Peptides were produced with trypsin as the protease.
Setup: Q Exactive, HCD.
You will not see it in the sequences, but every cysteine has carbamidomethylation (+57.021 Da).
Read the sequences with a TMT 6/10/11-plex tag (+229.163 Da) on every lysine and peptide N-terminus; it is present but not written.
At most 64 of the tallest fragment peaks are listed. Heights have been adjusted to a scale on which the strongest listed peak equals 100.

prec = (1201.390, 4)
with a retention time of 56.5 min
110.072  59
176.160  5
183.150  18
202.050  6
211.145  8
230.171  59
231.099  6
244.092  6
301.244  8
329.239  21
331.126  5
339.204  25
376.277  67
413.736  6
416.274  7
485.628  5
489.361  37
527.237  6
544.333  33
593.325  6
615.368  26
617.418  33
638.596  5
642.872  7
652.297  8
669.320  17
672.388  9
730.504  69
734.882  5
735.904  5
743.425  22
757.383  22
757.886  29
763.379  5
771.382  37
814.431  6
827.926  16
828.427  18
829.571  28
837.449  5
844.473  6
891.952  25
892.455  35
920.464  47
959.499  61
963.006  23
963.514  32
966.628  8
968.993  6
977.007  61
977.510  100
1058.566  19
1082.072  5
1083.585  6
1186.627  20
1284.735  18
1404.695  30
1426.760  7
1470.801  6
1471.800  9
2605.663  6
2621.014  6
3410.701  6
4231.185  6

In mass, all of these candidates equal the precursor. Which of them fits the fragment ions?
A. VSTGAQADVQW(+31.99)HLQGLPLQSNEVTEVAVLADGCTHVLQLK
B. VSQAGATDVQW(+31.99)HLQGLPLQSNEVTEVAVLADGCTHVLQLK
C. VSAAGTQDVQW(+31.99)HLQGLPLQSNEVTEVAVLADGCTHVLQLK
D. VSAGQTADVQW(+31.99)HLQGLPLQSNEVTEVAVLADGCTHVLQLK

Candidate B, VSQAGATDVQW(+31.99)HLQGLPLQSNEVTEVAVLADGCTHVLQLK.

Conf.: high, 90%
Peak identities: 376.277 = y1, 489.361 = y2, 617.418 = y3, 730.504 = y4, 829.571 = y5, 966.628 = y6, 1284.735 = y9, 642.872 = y9^2, 1470.801 = y11, 735.904 = y11^2, 329.239 = b1, 416.274 = b2, 544.333 = b3, 615.368 = b4, 672.388 = b5, 743.425 = b6, 844.473 = b7, 959.499 = b8, 1058.566 = b9, 1186.627 = b10, 1404.695 = b11, 771.382 = b12^2, 827.926 = b13^2, 891.952 = b14^2, 920.464 = b15^2, 977.007 = b16^2, 1082.072 = b18^2, 301.244 = a1, 183.150 = internal LP-CO, 211.145 = internal LP, 231.099 = internal TE, 244.092 = internal NE, 331.126 = internal SNE, 339.204 = internal PLQ, 669.320 = internal PLQSNE, 110.072 = imm. H, 230.171 = whole tag, 828.427 = b13^2 isotope, 892.455 = b14^2 isotope, 977.510 = b16^2 isotope, 1471.800 = y11 isotope